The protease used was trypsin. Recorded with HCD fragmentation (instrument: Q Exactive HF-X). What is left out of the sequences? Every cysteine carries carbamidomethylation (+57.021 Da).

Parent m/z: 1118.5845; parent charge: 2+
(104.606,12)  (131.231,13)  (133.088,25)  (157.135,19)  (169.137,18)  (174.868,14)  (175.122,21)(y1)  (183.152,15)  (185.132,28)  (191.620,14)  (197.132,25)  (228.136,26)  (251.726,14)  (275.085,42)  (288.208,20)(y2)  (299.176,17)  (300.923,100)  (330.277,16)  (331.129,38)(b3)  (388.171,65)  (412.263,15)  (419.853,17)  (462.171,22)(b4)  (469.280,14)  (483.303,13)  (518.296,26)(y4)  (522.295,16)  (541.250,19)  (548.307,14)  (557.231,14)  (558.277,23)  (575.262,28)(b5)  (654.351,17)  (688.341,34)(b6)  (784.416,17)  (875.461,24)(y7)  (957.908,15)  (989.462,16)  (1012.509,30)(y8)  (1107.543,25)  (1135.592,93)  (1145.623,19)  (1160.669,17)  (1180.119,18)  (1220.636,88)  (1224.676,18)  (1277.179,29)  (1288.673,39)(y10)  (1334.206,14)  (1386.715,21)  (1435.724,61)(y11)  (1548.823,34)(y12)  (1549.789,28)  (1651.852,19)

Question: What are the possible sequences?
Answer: SNEMLLIFYLHELDTEIR - 99%

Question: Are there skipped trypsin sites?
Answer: Zero missed sites.